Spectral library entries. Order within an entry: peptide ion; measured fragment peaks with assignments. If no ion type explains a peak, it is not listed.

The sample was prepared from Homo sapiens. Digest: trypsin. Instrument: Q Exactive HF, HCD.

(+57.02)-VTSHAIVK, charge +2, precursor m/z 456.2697
- 72.08 [324] = Imm-V
- 74.06 [143] = Imm-T
- 84.08 [361] = Imm-K-NH3
- 86.10 [417] = Imm-L/I
- 110.07 [214] = Imm-H
- 129.10 [999] = a1
- 130.09 [136] = y1-NH3
- 147.11 [189] = y1
- 185.13 [57] = int AI
- 230.15 [51] = a2
- 240.14 [40] = b2-H2O
- 246.18 [37] = y2
- 258.15 [56] = b2
- 296.13 [49] = int SHA
- 397.18 [34] = int TSHA
- 409.22 [48] = int SHAI
- 553.27 [52] = b5
- 567.36 [34] = y5
- 654.39 [127] = y6
- 666.36 [39] = b6
- 755.44 [171] = y7
Estimated probability: 85%